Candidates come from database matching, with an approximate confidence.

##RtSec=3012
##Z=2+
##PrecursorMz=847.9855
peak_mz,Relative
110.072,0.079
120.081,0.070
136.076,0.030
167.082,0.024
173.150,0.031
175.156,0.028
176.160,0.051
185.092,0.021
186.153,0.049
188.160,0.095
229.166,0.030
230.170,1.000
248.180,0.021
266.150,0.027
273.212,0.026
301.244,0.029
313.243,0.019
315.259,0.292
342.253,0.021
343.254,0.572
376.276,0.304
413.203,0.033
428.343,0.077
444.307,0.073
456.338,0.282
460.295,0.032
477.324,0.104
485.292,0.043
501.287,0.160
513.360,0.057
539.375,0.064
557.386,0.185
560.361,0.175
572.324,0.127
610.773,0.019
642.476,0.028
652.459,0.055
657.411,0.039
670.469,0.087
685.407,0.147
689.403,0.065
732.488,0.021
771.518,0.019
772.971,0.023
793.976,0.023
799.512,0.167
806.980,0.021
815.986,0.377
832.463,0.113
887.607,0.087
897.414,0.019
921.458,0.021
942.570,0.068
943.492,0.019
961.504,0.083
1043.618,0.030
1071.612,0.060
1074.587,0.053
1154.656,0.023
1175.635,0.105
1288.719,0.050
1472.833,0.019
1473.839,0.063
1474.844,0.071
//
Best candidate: [+229.1629]-LITLEE[+14.0157]EM[+15.9949]TK[+229.1629], fairly high
Modifications: a TMT 6/10/11-plex tag on the N-terminus, methylation on E6, oxidation on M8 and a TMT 6/10/11-plex tag on K10; Monoisotopic mass: 1693.9578 Da; Error: -0.8 ppm; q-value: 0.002; Measured neutral mass: 1693.956 Da
Ions assigned:
  230.170 tag ion
  315.259 a1
  343.254 b1
  376.276 y1
  428.343 a2
  456.338 b2
  460.295 y2-NH3
  477.324 y2
  539.375 b3-H2O
  557.386 b3
  560.361 y3-CH4SO
  642.476 a4
  652.459 b4-H2O
  670.469 b4
  689.403 y4-CH4SO
  771.518 a5
  799.512 b5
  815.986 parent-CH4SO^2+
  832.463 y5-CH4SO
  942.570 b6
  961.504 y6-CH4SO
  1043.618 a7
  1071.612 b7
  1074.587 y7-CH4SO
  1154.656 b8-CH4SO
  1175.635 y8-CH4SO
  1288.719 y9-CH4SO

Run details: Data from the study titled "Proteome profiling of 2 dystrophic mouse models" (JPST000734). The origin of the sample is Mus musculus. Conditions of this sample: strain: C57BL/6 background; material: tibialis anterior muscle; health: mixed: healthy and Duchenne muscular dystrophy models; multiplexed genotypes: wild type, mdx, mdx52 (3 mice each); fraction: IEF fraction 55. Digestion: trypsin. Note that the data were acquired on Q Exactive with HCD fragmentation.